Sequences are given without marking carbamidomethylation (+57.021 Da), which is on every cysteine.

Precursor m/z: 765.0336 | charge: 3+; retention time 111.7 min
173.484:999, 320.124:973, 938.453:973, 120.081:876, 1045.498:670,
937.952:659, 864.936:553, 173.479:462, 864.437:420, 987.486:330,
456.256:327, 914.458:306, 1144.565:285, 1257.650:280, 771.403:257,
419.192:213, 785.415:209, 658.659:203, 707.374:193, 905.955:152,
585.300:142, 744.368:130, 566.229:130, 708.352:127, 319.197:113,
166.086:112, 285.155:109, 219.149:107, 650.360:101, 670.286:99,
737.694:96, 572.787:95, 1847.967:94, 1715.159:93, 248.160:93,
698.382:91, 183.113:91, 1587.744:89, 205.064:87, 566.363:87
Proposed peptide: DGFVM[+15.9949]GEGAGVLVMESLEHATK (confidence 99%)
Chemical formula: C98H157N25O34S2
Monoisotopic mass: 2292.0766 Da
Mass error: +1.0 ppm
Cleavages seen: 15 of 21
From protein: 3-oxoacyl-[acyl-carrier-protein] synthase (CHLRE_11g467723v5, A0A2K3D7U3)
Observed mass: 2292.079 Da
Residues whose order the peaks leave open: D1-F3, G6-E7, G8-A9, G10-V11, T21-K22
Peak labels: 248.160 -> y2+ | 319.197 -> y3+ | 456.256 -> y4+ | 585.300 -> y5+ | 698.382 -> y6+ | 785.415 -> y7+ | 914.458 -> y8+ | 1045.498 -> y9+ | 1144.565 -> y10+ | 572.787 -> y10++ | 1257.650 -> y11+ | 707.374 -> y13++ | 771.403 -> y15++ | 864.437 -> y17++ | 937.952 -> y18++ | 987.486 -> y19++ | 658.659 -> y19+++ | 320.124 -> b3+ | 419.192 -> b4+ | 566.229 -> b5+ | 905.955 -> y18-CH4SO++ | 205.064 -> M[+15.9949]G internal | 285.155 -> GAGV internal | 120.081 -> imm. F | 864.936 -> y17++ M+1 | 938.453 -> y18++ M+1

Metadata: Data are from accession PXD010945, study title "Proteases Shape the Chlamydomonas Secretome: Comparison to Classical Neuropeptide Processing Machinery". The sample was taken from Chlamydomonas reinhardtii. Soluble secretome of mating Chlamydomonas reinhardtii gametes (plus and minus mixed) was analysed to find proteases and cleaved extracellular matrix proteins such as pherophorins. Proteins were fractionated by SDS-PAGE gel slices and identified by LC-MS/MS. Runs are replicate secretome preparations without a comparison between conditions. Experimental condition: material: soluble secretome of mating gametes; extract: SDS-PAGE gel slice, tryptic digest. The digestion used trypsin. Mass spectrometer Orbitrap Fusion, fragmentation HCD.